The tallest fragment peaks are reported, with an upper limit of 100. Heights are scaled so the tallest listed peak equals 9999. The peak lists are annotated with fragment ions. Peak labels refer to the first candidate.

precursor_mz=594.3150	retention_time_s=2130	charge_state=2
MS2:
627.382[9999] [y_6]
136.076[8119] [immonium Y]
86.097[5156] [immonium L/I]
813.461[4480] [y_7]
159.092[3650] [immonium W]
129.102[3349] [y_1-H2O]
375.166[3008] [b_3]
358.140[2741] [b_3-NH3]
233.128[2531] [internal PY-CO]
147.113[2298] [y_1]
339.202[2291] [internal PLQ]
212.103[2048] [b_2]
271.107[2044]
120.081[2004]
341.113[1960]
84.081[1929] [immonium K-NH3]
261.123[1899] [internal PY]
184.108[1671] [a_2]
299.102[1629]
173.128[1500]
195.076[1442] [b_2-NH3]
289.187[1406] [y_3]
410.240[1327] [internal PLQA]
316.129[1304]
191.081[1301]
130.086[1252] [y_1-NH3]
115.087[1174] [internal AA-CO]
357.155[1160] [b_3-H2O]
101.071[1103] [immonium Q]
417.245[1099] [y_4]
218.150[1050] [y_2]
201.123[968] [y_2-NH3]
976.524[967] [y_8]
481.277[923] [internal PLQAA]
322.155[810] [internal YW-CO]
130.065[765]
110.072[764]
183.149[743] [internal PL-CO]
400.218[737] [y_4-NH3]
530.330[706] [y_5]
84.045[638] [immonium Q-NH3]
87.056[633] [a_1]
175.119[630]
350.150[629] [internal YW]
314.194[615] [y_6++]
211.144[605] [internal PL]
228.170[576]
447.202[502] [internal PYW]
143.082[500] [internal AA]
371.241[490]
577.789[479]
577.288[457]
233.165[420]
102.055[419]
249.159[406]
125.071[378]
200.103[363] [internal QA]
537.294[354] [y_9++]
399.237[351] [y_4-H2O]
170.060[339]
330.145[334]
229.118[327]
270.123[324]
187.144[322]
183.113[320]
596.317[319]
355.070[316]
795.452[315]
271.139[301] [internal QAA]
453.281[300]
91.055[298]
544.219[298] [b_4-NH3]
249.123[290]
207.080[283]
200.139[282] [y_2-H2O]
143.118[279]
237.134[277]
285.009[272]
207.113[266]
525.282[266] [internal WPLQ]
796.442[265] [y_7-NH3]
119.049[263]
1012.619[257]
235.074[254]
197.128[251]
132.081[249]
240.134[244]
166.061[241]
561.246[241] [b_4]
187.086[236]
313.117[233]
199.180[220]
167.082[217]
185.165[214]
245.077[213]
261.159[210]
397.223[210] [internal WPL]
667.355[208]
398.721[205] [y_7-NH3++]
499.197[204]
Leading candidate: NPYWPLQAAK
Certainty: 99%
Lower-ranked matches: n/a
Mods: none
Chemical formula: C57H82N14O14
Bond coverage: 9 of 9
Protein match: NADPH2 dehydrogenase (SAMN05660923_02390, A0A1H3C1Y6)
Residues: 314-323
Taxon: Tepidimicrobium xylanilyticum
Measured neutral mass: 1186.615 Da
Order not fixed by the main ion series: none

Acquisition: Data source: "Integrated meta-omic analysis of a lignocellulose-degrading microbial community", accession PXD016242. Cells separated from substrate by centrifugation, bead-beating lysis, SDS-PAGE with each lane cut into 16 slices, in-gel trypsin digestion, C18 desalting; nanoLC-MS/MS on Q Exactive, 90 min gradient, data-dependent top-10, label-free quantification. Experimental condition: organism: SEM1b microbial consortium (Ruminiclostridium thermocellum, Coprothermobacter proteolyticus, Methanothermobacter thermautotrophicus and others); material: cells from culture; medium: spruce cellulose medium; time: 23 h. Proteolytic enzyme: trypsin. Measured on Q Exactive (HCD).